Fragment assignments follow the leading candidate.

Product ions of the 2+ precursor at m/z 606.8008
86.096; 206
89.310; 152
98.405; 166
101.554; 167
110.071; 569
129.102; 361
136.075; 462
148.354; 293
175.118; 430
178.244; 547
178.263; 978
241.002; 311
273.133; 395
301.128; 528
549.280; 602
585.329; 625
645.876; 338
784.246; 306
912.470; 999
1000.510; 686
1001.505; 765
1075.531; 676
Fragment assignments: 175.118: y1, 912.470: y8, 1075.531: y9, 301.128: b2, 273.133: a2, 86.096: imm. L/I, 110.071: imm. H, 136.075: imm. Y
Leading candidate: HYAGIDMLHR (highly likely)
Chemical formula: C53H81N17O14S; Monoisotopic mass: 1211.5870 Da; Error: +0.1 ppm; Neutral mass: 1211.587 Da

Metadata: Peptides were produced with trypsin as the protease. Peptides were fragmented with HCD.